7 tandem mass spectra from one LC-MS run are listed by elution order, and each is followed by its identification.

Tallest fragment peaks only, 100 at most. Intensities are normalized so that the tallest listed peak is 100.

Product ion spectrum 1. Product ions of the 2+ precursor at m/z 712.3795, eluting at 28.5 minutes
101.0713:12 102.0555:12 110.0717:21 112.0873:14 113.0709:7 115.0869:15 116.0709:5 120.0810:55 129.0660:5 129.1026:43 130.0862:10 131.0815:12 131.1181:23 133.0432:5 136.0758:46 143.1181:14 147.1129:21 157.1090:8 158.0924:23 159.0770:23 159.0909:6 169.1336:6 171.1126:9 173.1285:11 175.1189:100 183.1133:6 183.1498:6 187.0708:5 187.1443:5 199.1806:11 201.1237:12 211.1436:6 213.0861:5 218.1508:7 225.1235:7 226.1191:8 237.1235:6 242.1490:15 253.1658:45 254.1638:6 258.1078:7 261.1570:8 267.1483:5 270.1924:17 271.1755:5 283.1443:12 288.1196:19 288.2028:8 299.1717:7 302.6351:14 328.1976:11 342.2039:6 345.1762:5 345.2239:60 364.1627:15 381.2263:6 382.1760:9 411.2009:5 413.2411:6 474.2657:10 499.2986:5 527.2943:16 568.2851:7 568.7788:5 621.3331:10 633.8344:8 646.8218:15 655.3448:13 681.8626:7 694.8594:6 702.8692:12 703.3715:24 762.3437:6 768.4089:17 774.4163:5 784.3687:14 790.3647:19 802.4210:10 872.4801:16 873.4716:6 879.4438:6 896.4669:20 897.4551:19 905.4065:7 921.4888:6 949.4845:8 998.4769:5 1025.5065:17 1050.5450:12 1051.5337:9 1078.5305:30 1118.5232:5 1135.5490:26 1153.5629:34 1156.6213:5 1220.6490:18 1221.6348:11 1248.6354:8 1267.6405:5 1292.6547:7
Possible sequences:
#1 IRQEQFFEGIR isolated at M+1: 0.99
Modifications: none; Chemical formula: C64H99N19O18; Matched intensity: 55%
Peak annotations: y(1) +R 175.12, y(2) +I 288.20, y(3) +G 345.22, y(4) +E 474.27, y(5) +F 621.33, y(6) +F 768.41, y(7) +Q 896.47, y(8) +E 1025.51, y(9) +Q 1153.56, b(2) +IR 270.19, b(4) +QE 527.29, b(5) +Q 655.34, b(6) +F 802.42, b(7) +F 949.48, b(8) +E 1078.53, b(9) +G 1135.55, b(9)(2+) 568.29, b(10) +I 1248.64, y(1)-H2O 157.11, y(1)-NH3 158.09, y(2)-NH3 271.18, y(3)-NH3 328.20, y(7)-NH3 879.44, y(9)-NH3(2+) 568.78, y(10)-NH3(2+) 646.82, b(2)-NH3 253.17, b(3)-NH3 381.23, b(9)-NH3 1118.52, a(4) 499.30, a(7) 921.49, a(10) 1220.65, precursor-H2O(2+) 702.87, precursor-NH3(2+) 703.37, int(GI-CO) 143.12, int(EG-CO) 159.08, int(GI) 171.11, int(EG) 187.07, int(QE) 258.11, imm Q 101.07, imm E 102.06, imm R-NH3 112.09, imm F 120.08

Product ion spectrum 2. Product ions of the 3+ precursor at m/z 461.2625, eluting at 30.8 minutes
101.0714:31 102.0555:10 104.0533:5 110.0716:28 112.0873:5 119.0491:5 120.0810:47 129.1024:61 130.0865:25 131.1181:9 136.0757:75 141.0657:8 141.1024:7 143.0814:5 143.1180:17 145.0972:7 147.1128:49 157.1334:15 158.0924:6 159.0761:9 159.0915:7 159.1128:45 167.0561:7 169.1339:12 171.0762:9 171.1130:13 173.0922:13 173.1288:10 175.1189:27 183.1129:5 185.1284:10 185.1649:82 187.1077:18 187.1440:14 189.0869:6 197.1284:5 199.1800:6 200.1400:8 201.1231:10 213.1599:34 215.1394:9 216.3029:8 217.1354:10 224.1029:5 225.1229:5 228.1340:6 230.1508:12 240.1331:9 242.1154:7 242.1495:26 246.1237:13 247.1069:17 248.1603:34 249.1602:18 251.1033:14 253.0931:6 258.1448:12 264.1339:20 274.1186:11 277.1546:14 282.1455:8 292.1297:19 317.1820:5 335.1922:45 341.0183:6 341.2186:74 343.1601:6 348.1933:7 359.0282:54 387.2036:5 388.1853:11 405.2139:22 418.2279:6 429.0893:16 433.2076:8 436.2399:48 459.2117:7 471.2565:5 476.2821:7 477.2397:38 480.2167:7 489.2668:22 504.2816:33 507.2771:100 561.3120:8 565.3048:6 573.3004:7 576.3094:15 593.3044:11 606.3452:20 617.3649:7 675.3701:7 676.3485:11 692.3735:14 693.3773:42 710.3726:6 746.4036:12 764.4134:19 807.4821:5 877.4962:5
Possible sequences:
#1 VIQYLASVATSTK isolated at M+1: 0.99
Modifications: none; Chemical formula: C62H105N15O20; Matched intensity: 66%
Peak annotations: y(1) +K 147.11, y(2) +T 248.16, y(3) +S 335.19, y(4) +T 436.24, y(5) +A 507.28, y(6) +V 606.35, y(7) +S 693.38, y(8) +A 764.41, y(9) +L 877.50, b(2) +VI 213.16, b(3) +Q 341.22, b(4) +Y 504.28, b(5) +L 617.36, y(1)-H2O 129.10, y(1)-NH3 130.09, y(2)-H2O 230.15, y(3)-H2O 317.18, y(4)-H2O 418.23, y(5)-H2O 489.27, y(7)-H2O 675.37, y(7)-NH3 676.35, y(8)-H2O 746.40, a(2) 185.16, int(AS-H2O) 141.07, int(VA-CO) 143.12, int(AT-CO) 145.10, int(LA-CO) 157.13, int(AS) 159.08, int(SV-CO) 159.11, int(TS-H2O) 171.08, int(VA) 171.11, int(AT) 173.09, int(LA) 185.13, int(SV) 187.11, int(TS) 189.09, int(ASV-H2O) 240.13, int(IQ) 242.15, int(YL-CO) 249.16, int(ASV) 258.14, int(QY-CO) 264.13, int(YL) 277.15, int(QY) 292.13, int(YLA) 348.19, int(IQY) 405.21, imm Q 101.07, imm Y 136.08

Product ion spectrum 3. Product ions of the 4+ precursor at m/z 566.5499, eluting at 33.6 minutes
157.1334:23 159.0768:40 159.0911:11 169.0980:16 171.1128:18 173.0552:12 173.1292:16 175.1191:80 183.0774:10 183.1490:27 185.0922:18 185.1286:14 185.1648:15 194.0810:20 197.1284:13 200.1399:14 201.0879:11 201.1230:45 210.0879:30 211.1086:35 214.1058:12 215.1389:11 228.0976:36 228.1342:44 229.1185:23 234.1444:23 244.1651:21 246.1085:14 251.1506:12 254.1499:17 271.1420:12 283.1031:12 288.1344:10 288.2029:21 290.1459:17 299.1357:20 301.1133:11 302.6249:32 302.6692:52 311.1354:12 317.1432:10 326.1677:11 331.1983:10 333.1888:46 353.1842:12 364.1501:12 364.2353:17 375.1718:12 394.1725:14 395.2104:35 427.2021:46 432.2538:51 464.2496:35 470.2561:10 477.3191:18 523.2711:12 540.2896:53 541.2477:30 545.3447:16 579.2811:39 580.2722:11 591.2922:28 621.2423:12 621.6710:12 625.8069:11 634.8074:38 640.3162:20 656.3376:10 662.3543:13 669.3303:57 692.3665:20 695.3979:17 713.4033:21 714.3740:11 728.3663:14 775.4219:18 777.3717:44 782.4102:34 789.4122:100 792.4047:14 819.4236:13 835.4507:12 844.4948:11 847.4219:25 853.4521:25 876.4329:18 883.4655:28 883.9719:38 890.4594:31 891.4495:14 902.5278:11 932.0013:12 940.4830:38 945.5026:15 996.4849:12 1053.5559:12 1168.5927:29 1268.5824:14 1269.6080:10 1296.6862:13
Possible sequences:
#1 VQGDPPASTLKDLSALEIHDR isolated at M+1: 0.99
Modifications: none; Chemical formula: C97H160N28O34; Matched intensity: 29%
Peak annotations: y(1) +R 175.12, y(2) +D 290.15, y(3) +H 427.20, y(3)(2+) 214.11, y(4) +I 540.29, y(5) +E 669.33, y(6) +L 782.41, y(7) +A 853.45, y(8) +S 940.48, y(9) +L 1053.56, y(10) +D 1168.59, y(11) +K 1296.69, y(16)(2+) 883.47, y(17)(2+) +P 932.00, y(17)(3+) 621.67, b(2) +VQ 228.13, y(5)-H2O(2+) 326.17, y(7)-H2O 835.45, b(2)-NH3 211.11, a(2) 200.14, int(QGD) 301.11, int(PPAS) 353.18, y(16)(2+) 13C 883.97

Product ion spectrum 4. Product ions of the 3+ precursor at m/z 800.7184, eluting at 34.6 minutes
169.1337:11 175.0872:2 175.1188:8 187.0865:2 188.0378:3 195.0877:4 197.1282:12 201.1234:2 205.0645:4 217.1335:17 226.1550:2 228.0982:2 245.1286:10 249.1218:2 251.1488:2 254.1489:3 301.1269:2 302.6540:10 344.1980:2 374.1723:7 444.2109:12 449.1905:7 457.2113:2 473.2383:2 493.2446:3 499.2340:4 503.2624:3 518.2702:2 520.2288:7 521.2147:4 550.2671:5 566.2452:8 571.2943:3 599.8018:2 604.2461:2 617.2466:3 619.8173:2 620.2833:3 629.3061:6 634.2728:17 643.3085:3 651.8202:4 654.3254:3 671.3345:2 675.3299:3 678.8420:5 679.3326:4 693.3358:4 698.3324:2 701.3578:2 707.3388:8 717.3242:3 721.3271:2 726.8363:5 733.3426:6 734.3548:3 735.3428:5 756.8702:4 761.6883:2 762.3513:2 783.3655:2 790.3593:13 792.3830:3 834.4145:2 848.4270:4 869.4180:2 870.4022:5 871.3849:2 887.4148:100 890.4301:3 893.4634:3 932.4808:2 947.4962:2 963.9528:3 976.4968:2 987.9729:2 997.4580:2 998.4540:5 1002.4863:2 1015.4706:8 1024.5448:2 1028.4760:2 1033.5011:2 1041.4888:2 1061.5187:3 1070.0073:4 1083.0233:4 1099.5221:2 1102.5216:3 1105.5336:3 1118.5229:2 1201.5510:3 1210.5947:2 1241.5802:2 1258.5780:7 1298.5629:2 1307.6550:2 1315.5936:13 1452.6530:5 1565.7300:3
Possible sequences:
#1 VPFEM(ox)TIIHGGWQPGVNAGGC(cam)R isolated at M+1: 0.99
Modifications: oxidation on M5 and carbamidomethylation on C21; Chemical formula: C105H159N31O30S2; Matched intensity: 65%
Peak annotations: y(1) +R 175.12, y(4) +GGC(cam) 449.19, y(5) +A 520.23, y(6) +N 634.27, y(7) +V 733.34, y(8) +G 790.36, y(9) +P 887.41, y(9)(2+) 444.21, y(10) +Q 1015.47, y(11) +W 1201.55, y(12) +G 1258.58, y(13) +G 1315.59, y(14) +H 1452.65, y(14)(2+) 726.84, y(15) +I 1565.73, y(15)(2+) 783.37, y(17)(2+) +TI 890.43, y(18)(2+) +M(ox) 963.95, y(19)(2+) +E 1028.48, b(2) +VP 197.13, b(3) +F 344.20, b(4) +E 473.24, b(5) +M(ox) 620.28, b(6) +T 721.33, b(7) +I 834.41, b(8) +I 947.50, b(10)(2+) +HG 571.29, b(11)(2+) +G 599.80, b(13)(2+) +WQ 756.87, y(6)-NH3 617.25, y(9)-NH3 870.40, y(10)-NH3 998.45, y(13)-NH3 1298.56, a(2) 169.13, int(HG) 195.09, int(PF-CO) 217.13, int(PF) 245.13, int(IH) 251.15, int(PGV) 254.15, int(GGW) 301.13, int(PFE) 374.17, int(PFEM(ox)TI) 735.34

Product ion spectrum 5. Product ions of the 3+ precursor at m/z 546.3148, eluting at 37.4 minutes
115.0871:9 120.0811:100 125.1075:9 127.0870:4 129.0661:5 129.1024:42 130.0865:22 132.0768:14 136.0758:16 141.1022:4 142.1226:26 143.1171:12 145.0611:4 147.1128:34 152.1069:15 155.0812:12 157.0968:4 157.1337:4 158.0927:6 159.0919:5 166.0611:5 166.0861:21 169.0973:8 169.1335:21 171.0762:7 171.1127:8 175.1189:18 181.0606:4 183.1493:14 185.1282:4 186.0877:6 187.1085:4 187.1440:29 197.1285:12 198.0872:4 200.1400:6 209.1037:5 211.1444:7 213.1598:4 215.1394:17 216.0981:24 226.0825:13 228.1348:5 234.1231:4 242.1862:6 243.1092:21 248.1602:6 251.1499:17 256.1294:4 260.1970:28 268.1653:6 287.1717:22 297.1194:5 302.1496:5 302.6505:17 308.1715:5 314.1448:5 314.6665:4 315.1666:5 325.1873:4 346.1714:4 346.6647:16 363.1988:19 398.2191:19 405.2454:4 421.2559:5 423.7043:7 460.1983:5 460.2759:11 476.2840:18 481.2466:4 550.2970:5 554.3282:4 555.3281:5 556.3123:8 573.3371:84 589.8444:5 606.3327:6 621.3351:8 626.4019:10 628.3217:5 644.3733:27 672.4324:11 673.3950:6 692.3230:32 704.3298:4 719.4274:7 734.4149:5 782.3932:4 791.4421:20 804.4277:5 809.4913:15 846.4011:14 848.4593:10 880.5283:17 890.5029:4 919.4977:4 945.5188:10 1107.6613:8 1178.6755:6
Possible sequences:
#1 LTNQANIAHVLAELK isolated at M+2: 0.99
Modifications: none; Chemical formula: C72H123N21O22; Matched intensity: 22%
Peak annotations: y(1) +K 147.11, y(2) +L 260.20, y(4) +AE 460.28, y(6) +VL 672.43, y(7) +H 809.49, y(7)(2+) 405.25, y(8) +A 880.53, y(10) +NI 1107.66, y(10)(2+) 554.33, y(11) +A 1178.68, y(11)(2+) 589.84, b(2) +LT 215.14, y(1)-H2O 129.10, y(1)-NH3 130.09, y(2)-H2O 242.19, b(2)-H2O 197.13, a(2) 187.14

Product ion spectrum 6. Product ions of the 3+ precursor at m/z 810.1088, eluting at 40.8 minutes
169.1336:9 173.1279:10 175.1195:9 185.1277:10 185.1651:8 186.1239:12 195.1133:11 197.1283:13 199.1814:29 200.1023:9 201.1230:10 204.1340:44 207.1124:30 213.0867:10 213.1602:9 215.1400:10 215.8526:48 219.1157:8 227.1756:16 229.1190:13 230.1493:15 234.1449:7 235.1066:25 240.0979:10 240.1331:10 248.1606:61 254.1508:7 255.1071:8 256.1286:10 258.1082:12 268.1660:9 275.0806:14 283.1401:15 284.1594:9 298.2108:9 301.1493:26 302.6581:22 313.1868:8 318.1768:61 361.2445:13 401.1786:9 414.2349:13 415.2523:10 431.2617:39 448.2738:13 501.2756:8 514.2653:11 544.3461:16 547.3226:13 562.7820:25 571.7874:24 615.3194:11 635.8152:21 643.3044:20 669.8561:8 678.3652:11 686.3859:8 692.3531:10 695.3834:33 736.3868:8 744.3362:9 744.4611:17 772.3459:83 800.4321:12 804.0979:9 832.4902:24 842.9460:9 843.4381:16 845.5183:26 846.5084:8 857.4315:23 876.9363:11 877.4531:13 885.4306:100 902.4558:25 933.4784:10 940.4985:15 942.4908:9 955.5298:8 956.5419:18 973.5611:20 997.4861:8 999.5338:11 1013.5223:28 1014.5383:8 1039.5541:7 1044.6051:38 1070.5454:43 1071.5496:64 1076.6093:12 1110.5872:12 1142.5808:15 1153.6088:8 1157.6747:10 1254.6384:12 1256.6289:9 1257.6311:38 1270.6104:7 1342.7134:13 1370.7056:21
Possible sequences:
#1 DREIEEIKEQLAQTSLIINGK isolated at M+1: 0.99
Modifications: none; Chemical formula: C104H179N29O37; Matched intensity: 49%
Peak annotations: y(2) +GK 204.13, y(3) +N 318.18, y(4) +I 431.26, y(5) +I 544.35, y(7) +SL 744.46, y(8) +T 845.52, y(9) +Q 973.56, y(10) +A 1044.61, y(11) +L 1157.67, b(3) +DRE 401.18, b(4) +I 514.27, b(5) +E 643.30, b(6) +E 772.35, b(7) +I 885.43, b(8) +K 1013.52, b(9) +E 1142.58, b(9)(2+) 571.79, b(10) +Q 1270.61, b(10)(2+) 635.82, b(11)(2+) +L 692.35, b(16)(2+) 942.49, y(2)-H2O 186.12, y(3)-NH3 301.15, y(4)-NH3 414.23, y(9)-NH3 956.54, b(2)-NH3 255.11, b(9)-H2O(2+) 562.78, b(15)-H2O(2+) 876.94, b(16)-H2O(2+) 933.48, a(7) 857.43, precursor-NH3(3+) 804.10, int(SL-CO) 173.13, int(LA) 185.13, int(LI-CO) 199.18, int(AQ) 200.10, int(SL) 201.12, int(LI) 227.18, int(EQ-H2O) 240.10, int(EQ) 258.11, int(QLA) 313.19, int(TSLI) 415.25

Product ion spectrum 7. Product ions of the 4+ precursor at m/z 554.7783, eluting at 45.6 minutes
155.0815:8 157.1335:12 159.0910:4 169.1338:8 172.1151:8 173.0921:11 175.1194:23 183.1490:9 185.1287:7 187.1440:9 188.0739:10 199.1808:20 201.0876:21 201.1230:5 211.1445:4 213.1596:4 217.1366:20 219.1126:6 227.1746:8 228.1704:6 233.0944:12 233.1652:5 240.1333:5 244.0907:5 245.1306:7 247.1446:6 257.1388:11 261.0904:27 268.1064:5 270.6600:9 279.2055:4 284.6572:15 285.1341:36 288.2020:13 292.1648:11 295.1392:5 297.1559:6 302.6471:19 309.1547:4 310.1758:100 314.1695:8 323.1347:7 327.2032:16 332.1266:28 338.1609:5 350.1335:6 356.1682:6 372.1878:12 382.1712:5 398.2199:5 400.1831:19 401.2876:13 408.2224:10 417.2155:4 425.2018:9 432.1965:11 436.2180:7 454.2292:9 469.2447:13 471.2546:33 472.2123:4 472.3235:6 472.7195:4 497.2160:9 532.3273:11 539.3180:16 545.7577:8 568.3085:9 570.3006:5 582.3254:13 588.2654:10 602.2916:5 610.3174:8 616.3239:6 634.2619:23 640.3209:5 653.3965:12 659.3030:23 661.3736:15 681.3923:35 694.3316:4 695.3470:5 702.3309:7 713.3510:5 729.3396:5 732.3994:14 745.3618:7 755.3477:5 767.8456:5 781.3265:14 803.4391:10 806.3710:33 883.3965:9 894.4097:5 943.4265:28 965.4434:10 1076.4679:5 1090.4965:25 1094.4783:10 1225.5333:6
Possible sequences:
#1 VKEGGPLMEAIFHFAYDYK isolated at M+1: 0.99
Modifications: none; Chemical formula: C105H151N23O28S; Matched intensity: 39%
Peak annotations: y(2) +YK 310.18, y(3) +D 425.20, y(4) +Y 588.27, y(5) +A 659.30, y(6) +F 806.37, y(7) +H 943.43, y(7)(2+) 472.21, y(8) +F 1090.50, y(8)(2+) 545.76, y(9)(2+) +I 602.29, y(11)(2+) +EA 702.33, y(12)(2+) +M 767.85, b(2) +VK 228.17, b(5) +EGG 471.25, b(6) +P 568.31, b(6)(2+) 284.66, b(7) +L 681.39, y(2)-H2O 292.16, b(2)-NH3 211.14, b(5)-NH3 454.23, a(7) 653.40, int(EGG) 244.09, int(EAI) 314.17, int(MEA) 332.13, int(AYD) 350.13, int(HFA) 356.17, int(KEGG) 372.19, int(IFH) 398.22

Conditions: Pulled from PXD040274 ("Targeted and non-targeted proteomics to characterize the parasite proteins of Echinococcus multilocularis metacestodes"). The sample was taken from Echinococcus multilocularis. Conditions of this sample: material: metacestode vesicle tissue; method: nanoLC C18, Q Exactive, data-dependent label-free. enzyme=trypsin. Method used for fragmentation: HCD.